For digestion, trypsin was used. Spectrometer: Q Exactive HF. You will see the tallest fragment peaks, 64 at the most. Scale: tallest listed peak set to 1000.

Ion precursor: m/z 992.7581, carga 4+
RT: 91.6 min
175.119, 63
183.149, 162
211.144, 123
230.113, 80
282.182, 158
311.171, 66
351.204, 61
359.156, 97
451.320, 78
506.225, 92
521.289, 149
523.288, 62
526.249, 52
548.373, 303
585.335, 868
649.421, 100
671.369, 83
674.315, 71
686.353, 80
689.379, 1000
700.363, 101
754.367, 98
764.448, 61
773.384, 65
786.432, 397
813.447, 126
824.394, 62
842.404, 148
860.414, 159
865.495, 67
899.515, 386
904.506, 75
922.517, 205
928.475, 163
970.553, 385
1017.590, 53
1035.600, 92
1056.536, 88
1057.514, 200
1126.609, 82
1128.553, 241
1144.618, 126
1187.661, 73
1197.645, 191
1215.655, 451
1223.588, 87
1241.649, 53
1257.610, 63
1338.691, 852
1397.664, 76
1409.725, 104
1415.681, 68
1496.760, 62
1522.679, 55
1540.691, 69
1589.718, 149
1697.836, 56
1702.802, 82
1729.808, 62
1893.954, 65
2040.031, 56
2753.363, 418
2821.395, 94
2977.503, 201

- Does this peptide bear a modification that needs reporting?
  Yes. To be listed: a TMTpro tag on the N-terminus.

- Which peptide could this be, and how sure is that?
  [+304.2071]-SEPAPLASSAPPAGSLYSSPVNSSAPLAEDIDPELAR (confidence 99%)

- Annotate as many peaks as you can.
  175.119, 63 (y1)
183.149, 162 (internal PL-CO)
211.144, 123 (internal PL)
230.113, 80 (none)
282.182, 158 (internal APL)
311.171, 66 (internal PVN)
351.204, 61 (none)
359.156, 97 (none)
451.320, 78 (none)
506.225, 92 (none)
521.289, 149 (b2)
523.288, 62 (internal PPAGSL)
526.249, 52 (internal PLAED)
548.373, 303 (none)
585.335, 868 (y5)
649.421, 100 (none)
671.369, 83 (b4-H2O)
674.315, 71 (none)
686.353, 80 (none)
689.379, 1000 (b4)
700.363, 101 (y6)
754.367, 98 (none)
764.448, 61 (none)
773.384, 65 (none)
786.432, 397 (b5)
813.447, 126 (y7)
824.394, 62 (none)
842.404, 148 (none)
860.414, 159 (none)
865.495, 67 (none)
899.515, 386 (b6)
904.506, 75 (none)
922.517, 205 (none)
928.475, 163 (y8)
970.553, 385 (b7)
1017.590, 53 (none)
1035.600, 92 (none)
1056.536, 88 (none)
1057.514, 200 (y9)
1126.609, 82 (b9-H2O)
1128.553, 241 (y10)
1144.618, 126 (b9)
1187.661, 73 (a10)
1197.645, 191 (b10-H2O)
1215.655, 451 (b10)
1223.588, 87 (none)
1241.649, 53 (y11)
1257.610, 63 (none)
1338.691, 852 (y12)
1397.664, 76 (none)
1409.725, 104 (y13)
1415.681, 68 (none)
1496.760, 62 (y14)
1522.679, 55 (none)
1540.691, 69 (none)
1589.718, 149 (none)
1697.836, 56 (y16)
1702.802, 82 (none)
1729.808, 62 (none)
1893.954, 65 (y18)
2040.031, 56 (none)
2753.363, 418 (y27)
2821.395, 94 (none)
2977.503, 201 (none)

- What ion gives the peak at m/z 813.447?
  The ion y7 gives the peak at m/z 813.447; it corresponds to the last 7 residues (IDPELAR), charge 1+.